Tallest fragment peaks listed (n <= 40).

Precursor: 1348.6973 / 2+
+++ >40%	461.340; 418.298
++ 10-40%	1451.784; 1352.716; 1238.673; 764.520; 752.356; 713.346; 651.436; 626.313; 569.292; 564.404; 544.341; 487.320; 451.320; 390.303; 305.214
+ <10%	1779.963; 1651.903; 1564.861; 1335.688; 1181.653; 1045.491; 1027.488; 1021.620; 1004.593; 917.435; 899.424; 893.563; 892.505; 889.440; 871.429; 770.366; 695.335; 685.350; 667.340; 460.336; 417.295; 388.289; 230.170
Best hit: (tmtpro)-LC(triox)GSGFQSIVNGC(cam)QEISLK(tmtpro)
Estimated probability: 90%
Mass error: -0.2 ppm
Bonds covered: 18 of 18
Source protein: 3-ketoacyl-CoA thiolase, mitochondrial (ACAA2, A0A9F2QY39)
Position in protein: 91-109
Taxon: Python bivittatus
Precursor neutral mass: 2695.380 Da
Assignments: b1 (418.298); y3 (651.436); y1 (451.320); b3 (626.313); a1 (390.303); y9 (1352.716); b5-H2O (752.356); y10 (1451.784); b2 (569.292); cleaved tag (305.214); y4 (764.520); y8 (1238.673); b4 (713.346); y2 (564.404); y12 (1651.903); y5 (893.563); b4-H2O (695.335); a6 (889.440); b6 (917.435); y6 (1021.620); y7 (1181.653); b5 (770.366); a4 (685.350); y9-NH3 (1335.688); b7-H2O (1027.488); y11 (1564.861); y6-NH3 (1004.593); b6-H2O (899.424); y13 (1779.963); b7 (1045.491)

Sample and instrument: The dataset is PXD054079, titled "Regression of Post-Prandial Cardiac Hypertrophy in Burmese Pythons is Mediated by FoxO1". Material from Python bivittatus was analysed. Sample details: material: heart ventricle tissue; mixed: pooled feeding timepoints (TMT multiplex). Digestion protease: trypsin. Instrument used: Q Exactive HF-X. The peak lists were processed by MaxQuant, which moves fragments of known charge to their 1+ m/z.